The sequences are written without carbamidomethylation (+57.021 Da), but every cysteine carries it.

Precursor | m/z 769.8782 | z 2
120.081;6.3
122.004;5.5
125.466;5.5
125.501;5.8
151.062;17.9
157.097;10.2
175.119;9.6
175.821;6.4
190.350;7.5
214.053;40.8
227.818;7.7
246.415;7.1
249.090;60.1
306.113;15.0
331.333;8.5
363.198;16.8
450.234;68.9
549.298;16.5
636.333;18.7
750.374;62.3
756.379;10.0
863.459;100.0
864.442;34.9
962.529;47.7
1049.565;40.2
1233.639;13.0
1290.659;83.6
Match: TM(+15.99)GPSSVINSVSTSR
Match confidence: very strong, 99%
Elemental formula: C61H107N19O25S
Calculated monoisotopic mass: 1537.7406 Da
From protein: Transcription factor AP-4 (TFAP4, Q01664)
Protein positions: 252-266
Observed mass: 1537.742 Da
Order not shown by the fragments: T1-M2, P4-S5, T13-S14
Fragment assignments: 175.119 is y1; 249.090 is b2; 306.113 is b3; 363.198 is y3; 450.234 is y4; 549.298 is y5; 636.333 is y6; 750.374 is y7; 863.459 is y8; 962.529 is y9; 1049.565 is y10; 1233.639 is y12; 1290.659 is y13

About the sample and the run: Sample species: Homo sapiens. Fragmentation by HCD.